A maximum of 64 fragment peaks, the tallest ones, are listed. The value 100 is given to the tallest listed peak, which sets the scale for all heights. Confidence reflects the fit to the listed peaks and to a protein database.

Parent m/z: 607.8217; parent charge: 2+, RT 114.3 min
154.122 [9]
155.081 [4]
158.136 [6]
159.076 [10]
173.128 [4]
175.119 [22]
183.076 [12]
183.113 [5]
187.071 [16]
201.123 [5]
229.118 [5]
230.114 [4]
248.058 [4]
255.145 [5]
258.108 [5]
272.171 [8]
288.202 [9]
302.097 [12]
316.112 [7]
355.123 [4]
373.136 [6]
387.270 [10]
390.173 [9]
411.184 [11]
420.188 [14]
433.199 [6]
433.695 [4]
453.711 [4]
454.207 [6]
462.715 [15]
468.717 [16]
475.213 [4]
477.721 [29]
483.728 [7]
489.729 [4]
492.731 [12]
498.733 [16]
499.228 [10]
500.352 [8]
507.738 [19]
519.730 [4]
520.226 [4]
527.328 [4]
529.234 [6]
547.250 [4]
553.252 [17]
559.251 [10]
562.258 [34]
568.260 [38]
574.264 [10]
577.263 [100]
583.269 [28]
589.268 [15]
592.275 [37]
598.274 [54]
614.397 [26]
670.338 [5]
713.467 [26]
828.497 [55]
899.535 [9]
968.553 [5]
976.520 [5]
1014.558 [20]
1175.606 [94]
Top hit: (ac)-SADADVNLVIR
Estimated confidence: high, 99%
Calculated monoisotopic mass: 1213.6303 Da
Matched intensity: 23%
Bond coverage: 9 of 10
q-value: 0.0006
From protein: Elongation factor 3 (CHLRE_04g222700v5, A8ISZ1)
Species: Chlamydomonas reinhardtii
Measured neutral mass: 1213.629 Da
Residues the ladder does not order: S1-A2
Interpreted peaks: 175.119 y1, 183.076 b2-H2O, 258.108 int ADA, 288.202 y2, 302.097 int DAD, 316.112 b3, 373.136 int ADAD, 387.270 y3, 500.352 y4, 614.397 y5, 713.467 y6, 828.497 y7, 899.535 y8, 1014.558 y9

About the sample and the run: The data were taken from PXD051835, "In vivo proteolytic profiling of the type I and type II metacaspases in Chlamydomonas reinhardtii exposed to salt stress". Material from Chlamydomonas reinhardtii was analysed. Experimental condition: material: cells; extract: N-terminal peptides enriched by strong cation exchange; mix: wild type (light label) and metacaspase mutant (heavy label). Proteins were proteolysed with trypsin. Instrument: Q Exactive HF; fragmentation: HCD.